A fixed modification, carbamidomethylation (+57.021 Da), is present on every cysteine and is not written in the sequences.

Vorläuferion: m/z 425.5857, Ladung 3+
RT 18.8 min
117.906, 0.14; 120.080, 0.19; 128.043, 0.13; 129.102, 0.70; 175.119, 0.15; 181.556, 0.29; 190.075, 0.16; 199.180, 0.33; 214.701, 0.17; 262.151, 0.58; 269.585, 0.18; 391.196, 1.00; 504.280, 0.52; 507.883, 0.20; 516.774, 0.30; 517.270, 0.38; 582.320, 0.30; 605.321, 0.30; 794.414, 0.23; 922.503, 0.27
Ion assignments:
175.119: y1
262.151: y2
391.196: y3
504.280: y4
605.321: y5
Best match: KIKVSNTLESR
ID confidence: 0.99
Mods: none | Error: -0.1 ppm | Intensity explained: 39% | Bond coverage: 5 of 10 | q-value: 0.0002 | Organism: Homo sapiens | Observed mass: 1273.735 Da

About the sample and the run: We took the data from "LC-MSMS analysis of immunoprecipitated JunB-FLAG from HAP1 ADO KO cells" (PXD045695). The sample comes from Homo sapiens. Flag-Trap immunoprecipitation of JUNB-FLAG, on-bead reduction (DTT), alkylation (chloroacetamide), overnight Arg-C digestion, C18 desalting; nanoLC (Ultimate 3000, EASY-spray) coupled to Orbitrap Eclipse, label-free DDA. Sample conditions: strain: HAP1; material: cells; genotype: ADO knockout, transfected with JUNB-FLAG plasmid; health: chronic myelogenous leukemia derived cell line; treatment: non-targeting control siRNA; dose: 25 nM siRNA; medium: IMDM; extract: JUNB-FLAG immunoprecipitation (Flag-Trap), Arg-C digest. Precursors were fragmented using HCD; instrument: Orbitrap Eclipse.